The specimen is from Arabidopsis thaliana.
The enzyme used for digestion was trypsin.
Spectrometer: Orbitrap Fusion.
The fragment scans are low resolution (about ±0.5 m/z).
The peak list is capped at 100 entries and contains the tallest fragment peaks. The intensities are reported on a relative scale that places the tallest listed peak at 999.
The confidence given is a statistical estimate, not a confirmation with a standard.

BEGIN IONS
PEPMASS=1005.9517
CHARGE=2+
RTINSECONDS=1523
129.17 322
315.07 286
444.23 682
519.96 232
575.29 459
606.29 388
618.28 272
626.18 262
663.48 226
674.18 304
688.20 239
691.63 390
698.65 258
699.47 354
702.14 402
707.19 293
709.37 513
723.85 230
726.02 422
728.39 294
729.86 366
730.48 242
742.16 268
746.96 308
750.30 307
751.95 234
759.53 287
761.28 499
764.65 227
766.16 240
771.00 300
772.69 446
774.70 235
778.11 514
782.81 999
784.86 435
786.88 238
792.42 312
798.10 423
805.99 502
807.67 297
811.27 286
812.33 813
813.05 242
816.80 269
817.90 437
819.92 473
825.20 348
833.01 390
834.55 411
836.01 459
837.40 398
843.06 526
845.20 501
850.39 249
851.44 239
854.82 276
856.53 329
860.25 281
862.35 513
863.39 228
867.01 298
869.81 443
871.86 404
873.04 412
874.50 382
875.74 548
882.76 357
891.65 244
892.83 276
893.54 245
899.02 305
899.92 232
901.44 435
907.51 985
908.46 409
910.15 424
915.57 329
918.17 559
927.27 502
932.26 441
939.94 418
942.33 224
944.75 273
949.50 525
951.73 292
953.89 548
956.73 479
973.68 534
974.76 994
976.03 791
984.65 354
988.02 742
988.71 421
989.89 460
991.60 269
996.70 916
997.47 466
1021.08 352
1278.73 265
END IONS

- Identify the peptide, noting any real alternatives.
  {"IM[Oxidation]NDKDEESKMVMPGDR": "98%"}

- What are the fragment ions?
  [(444.23, "y4+"), (575.29, "y5+"), (618.28, "b5+"), (674.18, "y6+"), (862.35, "b7+"), (863.39, "b7+ isotope"), (867.01, "y15-H2O++"), (949.50, "y16++"), (991.60, "b8+"), (996.70, "p-H2O++"), (1278.73, "y11+")]